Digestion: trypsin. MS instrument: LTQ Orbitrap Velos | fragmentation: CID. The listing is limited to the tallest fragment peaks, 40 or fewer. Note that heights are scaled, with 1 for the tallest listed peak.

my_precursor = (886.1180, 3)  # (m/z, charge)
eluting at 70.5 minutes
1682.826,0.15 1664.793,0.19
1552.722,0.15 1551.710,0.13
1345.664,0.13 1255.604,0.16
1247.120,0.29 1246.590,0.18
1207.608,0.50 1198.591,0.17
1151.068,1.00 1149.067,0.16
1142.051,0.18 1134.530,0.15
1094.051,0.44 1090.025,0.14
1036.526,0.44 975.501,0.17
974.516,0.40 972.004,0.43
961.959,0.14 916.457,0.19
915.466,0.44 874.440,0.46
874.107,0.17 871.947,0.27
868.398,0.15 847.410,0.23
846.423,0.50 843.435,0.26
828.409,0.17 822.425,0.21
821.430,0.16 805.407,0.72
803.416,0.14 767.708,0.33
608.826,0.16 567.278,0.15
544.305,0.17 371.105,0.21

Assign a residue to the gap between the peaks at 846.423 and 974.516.
Gap: 128.093 | Match: lysine (K) | Residue mass: 128.095

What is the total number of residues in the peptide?
Residue count: 22.

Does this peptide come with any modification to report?
Yes, it has deamidation on N5.

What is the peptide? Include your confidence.
ELINN(+0.98)ELSHFLEEIKEQEVVDK
Probability: 95%

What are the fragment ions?
1151.068  y19²⁺
805.407  y20³⁺
1207.608  y20²⁺
846.423  y7
1036.526  y17²⁺
1094.051  y18²⁺
915.466  y15²⁺
972.004  y16²⁺
974.516  y8
767.708  y19³⁺
1247.120  b21-NH3²⁺
871.947  y14²⁺
1664.793  b14-H2O
1142.051  y19-H2O²⁺
1246.590  b21-H2O²⁺
828.409  y7-H2O
1198.591  b10
544.305  y9²⁺
608.826  y10²⁺
1255.604  b21²⁺
567.278  b5-H2O
1682.826  b14
1552.722  b13-NH3
1090.025  b18-H2O²⁺
803.416  y13²⁺
961.959  b16-NH3²⁺
1345.664  y11
1551.710  b13-H2O